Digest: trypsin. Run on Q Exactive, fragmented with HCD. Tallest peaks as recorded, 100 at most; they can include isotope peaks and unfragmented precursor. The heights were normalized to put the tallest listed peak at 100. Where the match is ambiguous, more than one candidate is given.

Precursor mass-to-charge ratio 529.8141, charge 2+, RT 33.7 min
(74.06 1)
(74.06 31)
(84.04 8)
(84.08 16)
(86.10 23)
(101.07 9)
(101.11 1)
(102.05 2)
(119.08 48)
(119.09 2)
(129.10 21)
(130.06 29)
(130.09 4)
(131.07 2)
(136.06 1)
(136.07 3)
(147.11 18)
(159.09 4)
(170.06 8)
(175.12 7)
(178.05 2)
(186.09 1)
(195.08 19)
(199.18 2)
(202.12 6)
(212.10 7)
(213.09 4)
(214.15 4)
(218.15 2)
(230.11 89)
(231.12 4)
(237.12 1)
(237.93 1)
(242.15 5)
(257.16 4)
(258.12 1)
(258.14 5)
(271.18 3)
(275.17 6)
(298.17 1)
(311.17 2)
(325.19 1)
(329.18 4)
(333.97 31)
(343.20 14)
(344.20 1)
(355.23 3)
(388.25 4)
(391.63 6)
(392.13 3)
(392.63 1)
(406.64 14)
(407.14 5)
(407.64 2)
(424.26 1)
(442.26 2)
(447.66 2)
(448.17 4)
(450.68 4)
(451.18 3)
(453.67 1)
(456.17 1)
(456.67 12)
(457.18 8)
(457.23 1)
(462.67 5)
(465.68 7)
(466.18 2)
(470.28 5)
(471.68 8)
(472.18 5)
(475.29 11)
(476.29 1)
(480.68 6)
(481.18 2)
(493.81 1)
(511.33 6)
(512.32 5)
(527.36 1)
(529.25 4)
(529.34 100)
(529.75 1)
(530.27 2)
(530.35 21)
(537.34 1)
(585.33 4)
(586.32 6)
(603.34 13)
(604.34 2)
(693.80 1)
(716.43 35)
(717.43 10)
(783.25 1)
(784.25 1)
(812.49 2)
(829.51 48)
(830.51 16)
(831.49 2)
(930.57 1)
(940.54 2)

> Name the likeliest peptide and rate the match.
TQILQSLQK, 99%

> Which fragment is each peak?
y1 147.11, y2 275.17, y3 388.25, y4 475.29, y5 603.34, y6 716.43, y7 829.51, b2 230.11, b3 343.20, y1-H2O 129.10, y1-NH3 130.09, y2-H2O 257.16, y2-NH3 258.14, y5-H2O 585.33, y5-NH3 586.32, y7-NH3 812.49, y8-NH3 940.54, y8-H2O++ 470.28, b2-H2O 212.10, b2-NH3 213.09, b3-H2O 325.19, a1 74.06, a2 202.12, int. QI-CO 214.15, int. QI 242.15, int. LQS-H2O 311.17, int. LQS 329.18, int. QIL 355.23, int. ILQS 442.26, Imm-Q-NH3 84.04, Imm-K-NH3 84.08, Imm-L/I 86.10, Imm-Q 101.07, Imm-K 101.11, b2 isotope 231.12, b3 isotope 344.20, y4 isotope 476.29, y5 isotope 604.34, y6 isotope 717.43, y7 isotope 830.51

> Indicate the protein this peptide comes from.
Styryl dye vacuolar localization protein 3 (SVL3, Q03088), residues 356 to 364.

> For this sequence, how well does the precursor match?
The theoretical m/z is 529.8139, which gives an error of +0.5 ppm.

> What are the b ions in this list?
b2 and b3.